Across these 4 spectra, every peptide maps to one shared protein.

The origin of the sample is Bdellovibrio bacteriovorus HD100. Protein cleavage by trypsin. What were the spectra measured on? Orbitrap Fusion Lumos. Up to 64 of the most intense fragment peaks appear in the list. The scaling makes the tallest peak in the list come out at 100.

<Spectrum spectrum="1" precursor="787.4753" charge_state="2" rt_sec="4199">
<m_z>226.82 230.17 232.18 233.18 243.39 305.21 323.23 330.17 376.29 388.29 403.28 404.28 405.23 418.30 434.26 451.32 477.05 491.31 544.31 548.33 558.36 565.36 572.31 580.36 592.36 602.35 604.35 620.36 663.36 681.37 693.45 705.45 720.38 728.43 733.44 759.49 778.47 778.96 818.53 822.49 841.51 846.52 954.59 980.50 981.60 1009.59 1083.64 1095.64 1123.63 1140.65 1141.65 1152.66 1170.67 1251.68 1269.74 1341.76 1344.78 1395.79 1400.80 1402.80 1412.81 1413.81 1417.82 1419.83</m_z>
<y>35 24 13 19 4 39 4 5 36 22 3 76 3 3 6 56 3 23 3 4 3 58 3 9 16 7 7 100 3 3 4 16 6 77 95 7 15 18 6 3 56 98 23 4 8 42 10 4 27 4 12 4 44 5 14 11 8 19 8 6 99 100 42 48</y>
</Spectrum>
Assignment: (tmtpro)-VSEILYNK(tmtpro)
How sure: firm
Assigned peaks: 620.36 b3, 846.52 b5, 733.44 b4, 728.43 y3, 404.28 b1, 565.36 y2, 841.51 y4, 451.32 y1, 1170.67 y7, 1009.59 b6, 305.21 whole tag, 376.29 a1, 1123.63 b7, 954.59 y5, 491.31 b2, 778.96 prec-NH3^2+, 705.45 a4, 592.36 a3, 778.47 prec-H2O^2+, 1083.64 y6, 981.60 a6, 602.35 b3-H2O, 818.53 a5, 330.17 int(SEI), 548.33 y2-NH3, 1152.66 y7-H2O, 1095.64 a7

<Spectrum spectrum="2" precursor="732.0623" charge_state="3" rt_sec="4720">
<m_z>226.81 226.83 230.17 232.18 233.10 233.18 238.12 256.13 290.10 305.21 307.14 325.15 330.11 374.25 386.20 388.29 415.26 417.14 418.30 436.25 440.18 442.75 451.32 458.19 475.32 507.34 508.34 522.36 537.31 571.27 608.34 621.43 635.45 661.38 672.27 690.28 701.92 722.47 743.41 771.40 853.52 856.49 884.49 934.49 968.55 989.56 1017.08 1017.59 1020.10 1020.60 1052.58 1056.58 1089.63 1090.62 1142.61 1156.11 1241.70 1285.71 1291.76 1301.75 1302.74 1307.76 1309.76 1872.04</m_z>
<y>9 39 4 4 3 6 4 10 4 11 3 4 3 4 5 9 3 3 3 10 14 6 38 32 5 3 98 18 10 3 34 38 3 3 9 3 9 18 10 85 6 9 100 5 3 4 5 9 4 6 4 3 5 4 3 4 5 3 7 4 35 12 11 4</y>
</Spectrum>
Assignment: (tmtpro)-MTAYLPASSDMTIGK(tmtpro)
How sure: firm
Assigned peaks: 884.49 b5, 508.34 y2, 771.40 b4, 451.32 y1, 621.43 y3, 608.34 b3, 458.19 int(PASSD), 722.47 y4, 305.21 whole tag, 436.25 b1, 743.41 a4, 256.13 int(PAS), 537.31 b2, 856.49 a5, 853.52 y5, 290.10 int(SSD), 238.12 int(PAS-H2O), 1052.58 b7, 968.55 y6, 1142.61 y8, 233.10 int(MT)

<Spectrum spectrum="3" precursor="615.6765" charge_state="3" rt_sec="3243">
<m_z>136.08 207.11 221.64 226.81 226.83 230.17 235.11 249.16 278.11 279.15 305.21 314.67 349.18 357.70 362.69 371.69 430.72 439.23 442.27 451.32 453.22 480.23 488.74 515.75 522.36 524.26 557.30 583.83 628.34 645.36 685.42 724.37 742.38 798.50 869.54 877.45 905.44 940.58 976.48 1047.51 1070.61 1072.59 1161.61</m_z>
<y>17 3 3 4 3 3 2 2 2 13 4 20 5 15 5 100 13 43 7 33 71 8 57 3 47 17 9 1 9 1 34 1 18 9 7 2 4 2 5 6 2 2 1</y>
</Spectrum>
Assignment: (tmtpro)-HDANYAALYAK(tmtpro)
How sure: firm
Assigned peaks: 371.69 b4^2+, 453.22 b5^2+, 488.74 b6^2+, 522.36 y2, 685.42 y3, 451.32 y1, 314.67 b3^2+, 742.38 b4, 524.26 b7^2+, 136.08 imm Y, 279.15 b2^2+, 798.50 y4, 628.34 b3, 557.30 b2, 480.23 b6-NH3^2+, 869.54 y5, 442.27 b1, 1047.51 b7, 976.48 b6, 362.69 b4-H2O^2+, 905.44 b5, 305.21 whole tag, 515.75 b7-NH3^2+, 221.64 b1^2+, 207.11 int(YA-CO), 877.45 a5, 235.11 int(YA), 278.11 int(NY), 940.58 y6, 724.37 b4-H2O

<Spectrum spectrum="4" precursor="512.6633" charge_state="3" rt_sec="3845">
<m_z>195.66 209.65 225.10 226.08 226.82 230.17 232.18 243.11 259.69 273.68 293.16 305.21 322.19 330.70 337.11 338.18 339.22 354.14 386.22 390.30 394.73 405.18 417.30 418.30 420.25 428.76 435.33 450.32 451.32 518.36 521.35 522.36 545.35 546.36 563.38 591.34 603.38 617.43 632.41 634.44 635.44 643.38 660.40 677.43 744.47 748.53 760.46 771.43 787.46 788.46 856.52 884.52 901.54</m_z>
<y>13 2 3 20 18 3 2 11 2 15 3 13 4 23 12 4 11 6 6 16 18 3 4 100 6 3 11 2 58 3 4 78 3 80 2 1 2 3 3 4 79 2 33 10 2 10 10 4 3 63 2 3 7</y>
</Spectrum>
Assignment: (tmtpro)-IQNQILAK(tmtpro)
How sure: firm
Assigned peaks: 418.30 b1, 546.36 b2, 635.44 y3, 522.36 y2, 788.46 b4, 451.32 y1, 660.40 b3, 390.30 a1, 305.21 whole tag, 243.11 int(QN), 748.53 y4, 760.46 a4, 901.54 b5, 771.43 b4-NH3, 632.41 a3, 518.36 a2, 884.52 b5-NH3, 617.43 y3-H2O, 643.38 b3-NH3

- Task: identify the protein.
  Adventurous gliding motility protein U (agmU, Q6MMZ1).

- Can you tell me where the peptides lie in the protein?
  VSEILYNK (162-169), HDANYAALYAK (470-480), IQNQILAK (764-771), MTAYLPASSDMTIGK (967-981).

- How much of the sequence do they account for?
  Out of 1237 residues, 42; that is 3%.